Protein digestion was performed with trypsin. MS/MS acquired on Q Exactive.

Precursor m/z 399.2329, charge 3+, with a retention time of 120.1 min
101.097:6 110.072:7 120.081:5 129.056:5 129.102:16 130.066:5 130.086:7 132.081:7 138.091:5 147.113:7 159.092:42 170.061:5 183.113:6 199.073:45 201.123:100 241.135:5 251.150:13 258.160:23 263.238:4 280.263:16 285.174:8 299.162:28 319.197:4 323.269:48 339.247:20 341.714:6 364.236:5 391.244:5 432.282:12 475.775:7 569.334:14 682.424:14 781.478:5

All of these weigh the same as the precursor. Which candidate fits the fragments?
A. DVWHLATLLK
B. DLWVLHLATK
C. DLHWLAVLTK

Final answer: B, DLWVLHLATK.

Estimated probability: 99%
Peak annotations: 201.123: a(2); 159.092: Imm-W; 129.102: y(1)-H2O; 569.334: y(5); 682.424: y(6); 251.150: internal LH; 432.282: y(4); 285.174: y(5)++; 130.086: y(1)-NH3; 475.775: y(8)-NH3++; 110.072: Imm-H; 147.113: y(1); 341.714: y(6)++; 781.478: y(7); 364.236: internal LHL; 391.244: y(7)++; 319.197: y(3)